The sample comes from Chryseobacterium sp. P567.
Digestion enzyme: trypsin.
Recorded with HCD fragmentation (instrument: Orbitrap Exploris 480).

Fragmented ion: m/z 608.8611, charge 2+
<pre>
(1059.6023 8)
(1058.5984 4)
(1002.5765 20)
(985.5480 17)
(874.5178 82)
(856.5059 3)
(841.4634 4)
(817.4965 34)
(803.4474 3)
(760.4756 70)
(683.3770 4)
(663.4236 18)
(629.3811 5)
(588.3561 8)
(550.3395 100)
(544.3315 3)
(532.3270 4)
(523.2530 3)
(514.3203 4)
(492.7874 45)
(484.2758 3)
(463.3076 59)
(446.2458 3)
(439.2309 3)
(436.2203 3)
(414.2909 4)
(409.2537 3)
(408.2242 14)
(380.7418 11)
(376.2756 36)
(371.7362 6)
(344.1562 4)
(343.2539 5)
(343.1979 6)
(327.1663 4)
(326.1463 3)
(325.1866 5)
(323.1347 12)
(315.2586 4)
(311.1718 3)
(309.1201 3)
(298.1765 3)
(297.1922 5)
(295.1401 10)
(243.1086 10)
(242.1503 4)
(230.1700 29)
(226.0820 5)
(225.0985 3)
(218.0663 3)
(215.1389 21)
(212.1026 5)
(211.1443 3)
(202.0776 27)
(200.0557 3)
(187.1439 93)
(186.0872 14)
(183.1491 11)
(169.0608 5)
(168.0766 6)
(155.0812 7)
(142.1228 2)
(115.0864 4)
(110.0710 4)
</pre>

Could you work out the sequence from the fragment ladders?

Charge 2+ and m/z 608.8611 put the neutral mass of the precursor at 1215.708 Da.

y ladder, read from the C-terminal end, beginning with water plus a proton (19.018):
y1 376.2756: +357.2578 = K(+229.16)
y2 463.3076: +87.0320 = S
y3 550.3395: +87.0319 = S
y4 663.4236: +113.0841 = L/I
y5 760.4756: +97.0520 = P
y6 817.4965: +57.0209 = G
y7 874.5178: +57.0213 = G
y8 1002.5765: +128.0587 = Q
Remainder from the last y ion to MH+: 214.14 = possibly L/I + T (order not shown)

b ladder, starting at 1.007 for a proton, read from the N-terminus:
b2 215.1389: +214.1316 = possibly L/I + T (order not shown)
b3 343.1979: +128.0590 = Q

Together the steps give (214.1316 Da)QGGPLSSK[+229.1629], with each open stretch written as its mass. Read L as L or I.

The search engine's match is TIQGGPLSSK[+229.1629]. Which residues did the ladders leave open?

214.1316: TI, 214.132 by calculation
Calculated mass 1215.703 Da; observed 1215.708 Da.

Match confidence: high, 99%
Identified fragments: 155.08 [internal GP]; 183.15 [internal PL-CO]; 186.09 [internal QG]; 187.14 [a2]; 211.14 [internal PL]; 212.10 [internal GGP]; 215.14 [b2]; 230.17 [tag ion]; 242.15 [internal IQ]; 243.11 [internal QGG]; 298.18 [internal PLS]; 325.19 [b3-H2O]; 343.20 [b3]; 371.74 [y5-H2O 2+]; 376.28 [y1]; 380.74 [y5 2+]; 409.25 [y6 2+]; 439.23 [b5-H2O]; 463.31 [y2]; 492.79 [y8-H2O 2+]; 532.33 [y3-H2O]; 550.34 [y3]; 663.42 [y4]; 760.48 [y5]; 817.50 [y6]; 856.51 [y7-H2O]; 874.52 [y7]; 985.55 [y8-NH3]; 1002.58 [y8]